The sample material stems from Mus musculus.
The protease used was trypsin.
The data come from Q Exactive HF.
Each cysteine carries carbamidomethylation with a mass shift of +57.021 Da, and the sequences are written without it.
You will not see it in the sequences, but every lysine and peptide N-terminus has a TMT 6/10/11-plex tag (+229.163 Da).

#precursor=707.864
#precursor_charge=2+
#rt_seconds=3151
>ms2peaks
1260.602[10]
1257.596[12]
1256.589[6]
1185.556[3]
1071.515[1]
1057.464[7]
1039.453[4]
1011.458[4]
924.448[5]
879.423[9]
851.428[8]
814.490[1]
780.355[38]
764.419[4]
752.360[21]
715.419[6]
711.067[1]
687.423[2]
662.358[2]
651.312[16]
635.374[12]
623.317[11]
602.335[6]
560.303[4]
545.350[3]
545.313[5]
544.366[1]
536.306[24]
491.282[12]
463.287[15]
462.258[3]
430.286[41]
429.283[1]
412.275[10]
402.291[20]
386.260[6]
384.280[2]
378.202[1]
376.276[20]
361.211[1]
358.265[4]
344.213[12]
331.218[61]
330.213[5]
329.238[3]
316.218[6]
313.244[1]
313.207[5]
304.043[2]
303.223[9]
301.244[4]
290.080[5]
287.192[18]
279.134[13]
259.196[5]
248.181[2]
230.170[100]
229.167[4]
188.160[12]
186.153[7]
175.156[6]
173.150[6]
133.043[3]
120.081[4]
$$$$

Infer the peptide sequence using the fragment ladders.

Precursor record: m/z 707.864 | charge 2+ | neutral mass 1413.713 Da.

Stepping through the y ions from the C-terminus, beginning from water plus a proton (19.018):
y1 376.276: +357.258 = K(+229.16)
y2 536.306: +160.030 = C(+57.02)
y3 635.374: +99.068 = V
y4 764.419: +129.045 = E
y5 924.448: +160.029 = C(+57.02)
y6 1071.515: +147.067 = F
Subtracting the last y ion from MH+: 343.21 = a gap consistent with N, or G + G, after taking off the terminal +229.16

For the b series, read from the N-terminus and start from a proton (1.007):
b1 287.192: +286.185 = G with the terminal +229.16
b2 344.213: +57.021 = G
b3 491.282: +147.069 = F
b4 651.312: +160.030 = C(+57.02)
b5 780.355: +129.043 = E
b6 879.423: +99.068 = V
b7 1039.453: +160.030 = C(+57.02)
Delta (MH+ - H2O - last b): 357.26 = K(+229.16)

The matched peptide reads GGFCEVCK and has a calculated mass of 1413.715 Da.

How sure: firm, 99%
Ion assignments: 376.276 [y1+]; 536.306 [y2+]; 635.374 [y3+]; 764.419 [y4+]; 924.448 [y5+]; 1071.515 [y6+]; 287.192 [b1+]; 344.213 [b2+]; 491.282 [b3+]; 651.312 [b4+]; 780.355 [b5+]; 879.423 [b6+]; 1039.453 [b7+]; 358.265 [y1-H2O+]; 259.196 [a1+]; 316.218 [a2+]; 463.287 [a3+]; 623.317 [a4+]; 752.360 [a5+]; 851.428 [a6+]; 1011.458 [a7+]; 120.081 [Imm-F]; 133.043 [Imm-C(cam)]; 230.170 [cleaved tag]